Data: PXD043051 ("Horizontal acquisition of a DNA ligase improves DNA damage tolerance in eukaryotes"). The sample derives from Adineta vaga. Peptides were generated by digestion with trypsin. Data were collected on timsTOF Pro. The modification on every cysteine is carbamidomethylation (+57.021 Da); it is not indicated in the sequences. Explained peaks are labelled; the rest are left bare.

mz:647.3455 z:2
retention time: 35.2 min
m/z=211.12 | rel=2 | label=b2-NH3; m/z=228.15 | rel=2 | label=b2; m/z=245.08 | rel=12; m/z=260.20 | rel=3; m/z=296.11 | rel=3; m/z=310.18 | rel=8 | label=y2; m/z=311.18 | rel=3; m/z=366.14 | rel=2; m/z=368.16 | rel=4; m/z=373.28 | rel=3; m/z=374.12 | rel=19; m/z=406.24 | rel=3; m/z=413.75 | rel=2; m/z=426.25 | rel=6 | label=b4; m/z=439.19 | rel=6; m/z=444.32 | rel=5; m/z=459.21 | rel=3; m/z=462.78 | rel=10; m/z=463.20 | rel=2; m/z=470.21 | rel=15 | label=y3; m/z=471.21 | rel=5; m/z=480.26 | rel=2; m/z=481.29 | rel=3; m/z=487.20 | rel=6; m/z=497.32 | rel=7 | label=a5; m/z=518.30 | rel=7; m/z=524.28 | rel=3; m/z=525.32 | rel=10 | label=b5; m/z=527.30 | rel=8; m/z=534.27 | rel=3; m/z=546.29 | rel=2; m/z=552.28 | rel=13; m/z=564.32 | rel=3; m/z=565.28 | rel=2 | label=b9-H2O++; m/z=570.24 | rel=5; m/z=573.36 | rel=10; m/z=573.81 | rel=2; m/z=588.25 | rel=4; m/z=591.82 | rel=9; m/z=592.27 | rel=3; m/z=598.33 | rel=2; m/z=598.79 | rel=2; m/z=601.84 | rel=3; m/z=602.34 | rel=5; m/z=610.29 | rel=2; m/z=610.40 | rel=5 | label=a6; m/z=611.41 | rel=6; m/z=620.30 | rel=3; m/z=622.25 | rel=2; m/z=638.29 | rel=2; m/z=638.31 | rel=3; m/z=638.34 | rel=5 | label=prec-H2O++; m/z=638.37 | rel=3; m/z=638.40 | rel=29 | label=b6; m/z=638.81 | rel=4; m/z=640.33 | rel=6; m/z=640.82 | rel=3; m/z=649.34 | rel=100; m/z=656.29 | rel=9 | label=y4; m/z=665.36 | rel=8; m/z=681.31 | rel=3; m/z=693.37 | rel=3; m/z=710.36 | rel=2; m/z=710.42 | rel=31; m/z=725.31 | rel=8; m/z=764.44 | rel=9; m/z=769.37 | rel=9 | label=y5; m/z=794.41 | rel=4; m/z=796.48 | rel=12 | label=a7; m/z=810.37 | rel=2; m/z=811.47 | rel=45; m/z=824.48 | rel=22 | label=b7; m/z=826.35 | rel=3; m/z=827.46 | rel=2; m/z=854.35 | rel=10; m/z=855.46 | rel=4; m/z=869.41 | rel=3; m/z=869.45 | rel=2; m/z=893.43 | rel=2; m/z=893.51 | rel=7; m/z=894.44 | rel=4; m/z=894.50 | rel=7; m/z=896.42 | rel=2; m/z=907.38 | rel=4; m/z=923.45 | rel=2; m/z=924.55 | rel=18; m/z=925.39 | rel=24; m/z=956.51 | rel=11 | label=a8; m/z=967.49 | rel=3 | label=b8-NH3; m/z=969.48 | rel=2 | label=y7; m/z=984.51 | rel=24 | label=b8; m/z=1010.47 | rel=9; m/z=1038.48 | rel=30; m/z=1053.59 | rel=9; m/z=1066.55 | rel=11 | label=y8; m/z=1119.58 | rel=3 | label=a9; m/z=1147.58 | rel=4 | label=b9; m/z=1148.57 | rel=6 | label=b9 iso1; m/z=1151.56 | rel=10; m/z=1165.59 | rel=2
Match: ARPTVLWCYK
P(correct): 99%
PTMs: only the fixed ones | Theoretical neutral mass: 1292.6700 Da | Bond coverage: 8 of 9 | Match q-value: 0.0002 | Order not shown by the fragments: A1-R2